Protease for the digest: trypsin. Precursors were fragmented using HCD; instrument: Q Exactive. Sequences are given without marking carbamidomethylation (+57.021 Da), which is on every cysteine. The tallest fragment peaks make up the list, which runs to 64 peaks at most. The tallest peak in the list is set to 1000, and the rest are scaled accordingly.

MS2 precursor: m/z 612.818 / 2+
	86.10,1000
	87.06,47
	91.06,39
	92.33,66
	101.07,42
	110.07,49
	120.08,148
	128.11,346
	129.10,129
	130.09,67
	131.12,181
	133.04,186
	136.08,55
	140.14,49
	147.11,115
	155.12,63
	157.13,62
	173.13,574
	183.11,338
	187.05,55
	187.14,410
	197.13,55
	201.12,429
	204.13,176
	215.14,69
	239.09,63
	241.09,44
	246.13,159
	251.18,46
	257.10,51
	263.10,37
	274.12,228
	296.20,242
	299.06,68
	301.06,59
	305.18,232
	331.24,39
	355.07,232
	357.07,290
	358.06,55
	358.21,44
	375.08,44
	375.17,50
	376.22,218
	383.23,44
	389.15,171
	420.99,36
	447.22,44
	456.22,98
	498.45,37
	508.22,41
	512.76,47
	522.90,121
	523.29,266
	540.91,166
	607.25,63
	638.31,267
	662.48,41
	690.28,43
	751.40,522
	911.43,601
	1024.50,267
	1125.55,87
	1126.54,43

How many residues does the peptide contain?
The peptide has 11 residues.

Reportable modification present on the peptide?
No modifications to list.

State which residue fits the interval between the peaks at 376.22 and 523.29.
That is a gap of 147.07, so it matches phenylalanine (F) (residue mass 147.07).

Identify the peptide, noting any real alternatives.
VTLCLDFATGK
Probability correct: 0.99

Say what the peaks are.
86.10 imm L/I; 120.08 imm F; 129.10 y1-H2O; 130.09 y1-NH3; 133.04 imm C(cam); 147.11 y1; 173.13 a2; 183.11 b2-H2O; 187.14 int TL-CO; 197.13 int TL-H2O; 201.12 b2; 204.13 y2; 215.14 int TL; 246.13 int LC-CO; 263.10 int DF; 274.12 int LC; 296.20 b3-H2O; 305.18 y3; 358.21 y4-H2O; 376.22 y4; 389.15 int CLD; 456.22 y8++; 512.76 y9++; 523.29 y5; 638.31 y6; 751.40 y7; 911.43 y8; 1024.50 y9; 1125.55 y10

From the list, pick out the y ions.
y1, y2, y3, y4, y5, y6, y7, y8, y9 and y10.

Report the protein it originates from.
Non-specific lipid transfer protein GPI-anchored 1 (LTPG1, Q9C7F7, Arabidopsis thaliana), residues 42 to 52; the same sequence is also encoded elsewhere (other genes: 1).